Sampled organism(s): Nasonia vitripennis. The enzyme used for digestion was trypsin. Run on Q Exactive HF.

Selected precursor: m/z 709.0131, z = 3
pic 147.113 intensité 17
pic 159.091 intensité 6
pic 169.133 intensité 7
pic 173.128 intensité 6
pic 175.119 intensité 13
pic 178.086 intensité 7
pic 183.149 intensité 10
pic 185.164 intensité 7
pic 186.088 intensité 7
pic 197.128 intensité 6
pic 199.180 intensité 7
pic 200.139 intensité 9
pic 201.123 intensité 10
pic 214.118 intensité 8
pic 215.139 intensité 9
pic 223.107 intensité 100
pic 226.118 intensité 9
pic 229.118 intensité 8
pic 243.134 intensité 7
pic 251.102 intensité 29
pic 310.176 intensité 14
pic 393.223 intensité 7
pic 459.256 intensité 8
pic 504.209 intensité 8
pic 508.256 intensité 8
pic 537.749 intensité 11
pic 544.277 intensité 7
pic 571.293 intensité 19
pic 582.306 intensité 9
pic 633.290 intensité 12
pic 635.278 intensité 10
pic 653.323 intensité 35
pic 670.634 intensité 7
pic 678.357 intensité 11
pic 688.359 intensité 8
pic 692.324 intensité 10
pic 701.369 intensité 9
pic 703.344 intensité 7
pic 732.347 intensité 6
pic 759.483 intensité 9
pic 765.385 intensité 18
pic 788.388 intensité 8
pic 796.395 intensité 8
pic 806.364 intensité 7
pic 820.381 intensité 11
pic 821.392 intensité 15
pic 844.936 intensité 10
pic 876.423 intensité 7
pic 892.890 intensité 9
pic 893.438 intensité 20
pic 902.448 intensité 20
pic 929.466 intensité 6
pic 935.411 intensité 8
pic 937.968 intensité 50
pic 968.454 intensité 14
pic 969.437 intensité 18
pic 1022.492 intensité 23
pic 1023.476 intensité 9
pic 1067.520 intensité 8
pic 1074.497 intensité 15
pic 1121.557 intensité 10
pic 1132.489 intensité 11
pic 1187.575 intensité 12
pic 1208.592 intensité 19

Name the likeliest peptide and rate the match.
1. SYADIIRENKDFEAYYK: 99%

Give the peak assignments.
- 147.113: y1
- 310.176: y2
- 544.277: y4
- 820.381: y6
- 935.411: y7
- 788.388: y12++
- 844.936: y13++
- 902.448: y14++
- 937.968: y15++
- 251.102: b2
- 653.323: b11++
- 893.438: y14-H2O++
- 223.107: a2
- 703.344: precursor-NH3+++
- 201.123: int. DI-CO
- 229.118: int. DI